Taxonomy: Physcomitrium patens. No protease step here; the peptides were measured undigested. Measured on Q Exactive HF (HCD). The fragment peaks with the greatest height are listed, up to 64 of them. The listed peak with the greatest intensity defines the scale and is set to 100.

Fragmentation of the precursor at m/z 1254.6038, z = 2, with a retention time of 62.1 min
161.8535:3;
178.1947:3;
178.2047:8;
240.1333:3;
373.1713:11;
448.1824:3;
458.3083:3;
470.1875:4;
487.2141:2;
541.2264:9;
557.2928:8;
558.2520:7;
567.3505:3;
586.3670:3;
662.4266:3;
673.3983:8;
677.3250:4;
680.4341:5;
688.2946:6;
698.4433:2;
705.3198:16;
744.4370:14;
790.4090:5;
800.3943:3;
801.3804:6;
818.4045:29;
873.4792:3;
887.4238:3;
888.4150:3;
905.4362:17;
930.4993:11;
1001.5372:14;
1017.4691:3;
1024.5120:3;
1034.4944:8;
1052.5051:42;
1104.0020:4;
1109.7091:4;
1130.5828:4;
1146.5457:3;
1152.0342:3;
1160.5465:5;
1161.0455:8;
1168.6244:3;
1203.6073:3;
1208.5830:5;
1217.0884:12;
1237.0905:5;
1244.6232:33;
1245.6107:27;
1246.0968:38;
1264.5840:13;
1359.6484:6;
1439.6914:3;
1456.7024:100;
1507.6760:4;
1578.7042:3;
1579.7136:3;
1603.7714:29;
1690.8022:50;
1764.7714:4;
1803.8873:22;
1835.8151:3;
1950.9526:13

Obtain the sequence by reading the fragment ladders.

The precursor at m/z 1254.6038 with charge 2+ has a neutral mass of 2507.193 Da.

y series, read from the C-terminus, beginning at water plus a proton (19.018):
y? 458.3083: +439.2905 = an unresolved gap
y? 586.3670: +128.0587 = Q
y? 673.3983: +87.0313 = S
y? 744.4370: +71.0387 = A
y? 873.4792: +129.0422 = E
y? 930.4993: +57.0201 = G
y? 1001.5372: +71.0379 = A
y? 1130.5828: +129.0456 = E
y? 1244.6232: +114.0404 = N
y? 1359.6484: +115.0252 = D
y? 1456.7024: +97.0540 = P
y? 1603.7714: +147.0690 = F
y? 1690.8022: +87.0308 = S
y? 1803.8873: +113.0851 = L/I
y? 1950.9526: +147.0653 = F
From: last y ion; to: whole peptide (MH+); difference: 557.25 = an unresolved gap

We read the b series from the N-terminus, starting from a proton (1.007):
b? 373.1713: +372.1640 = a mass that would fit W + W
b? 487.2141: +114.0428 = N
b? 558.2520: +71.0379 = A
b? 705.3198: +147.0678 = F
b? 818.4045: +113.0847 = L/I
b? 905.4362: +87.0317 = S
b? 1052.5051: +147.0689 = F
b? 1264.5840: +212.0789 = a gap, perhaps D + P
b? 1507.6760: +243.0920 = a gap, perhaps D + Q, or E + N, or G + W
b? 1578.7042: +71.0282 = A
b? 1764.7714: +186.0672 = a gap, perhaps W, or A + D, or E + G
b? 1835.8151: +71.0437 = A

That gives {372.1640}NAFLSFPDNEAGEASQ{439.2905}; these steps do not settle the rest. L = Leu or Ile.

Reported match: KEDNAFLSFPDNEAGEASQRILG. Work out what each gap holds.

372.1640: KED, 372.164 by calculation
439.2905: RILG, 439.291 by calculation
The peptide's calculated mass is 2507.193 Da.

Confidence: 99%
Interpreted peaks:
- y14+, 1456.70
- y16+, 1690.80
- b9+, 1052.51
- prec-NH3++, 1246.10
- y12+, 1244.62
- y15+, 1603.77
- b7+, 818.40
- y17+, 1803.89
- b8+, 905.44
- b6+, 705.32
- y7+, 744.44
- y10+, 1001.54
- b11+, 1264.58
- y18+, 1950.95
- b22++, 1217.09
- b3+, 373.17
- y9+, 930.50
- b5-NH3+, 541.23
- b21++ isotope, 1161.05
- b9-H2O+, 1034.49
- y6+, 673.40
- b5+, 558.25
- y13+, 1359.65
- b7-NH3+, 801.38
- b6-NH3+, 688.29
- a7+, 790.41
- b21++, 1160.55
- b22-NH3++, 1208.58
- b20++, 1104.00
- a6+, 677.33
- y11+, 1130.58
- b13+, 1507.68
- b16+, 1764.77
- b4-NH3+, 470.19
- a9+, 1024.51
- b8-NH3+, 888.42
- b21-NH3++, 1152.03
- b14+ isotope, 1579.71
- y5+, 586.37
- b2-H2O+, 240.13
- internal-DNAF, 448.18
- b8-H2O+, 887.42
- b7-H2O+, 800.39
- b14+, 1578.70
- y8+, 873.48
- b17+, 1835.82
- y4+, 458.31
- b4+, 487.21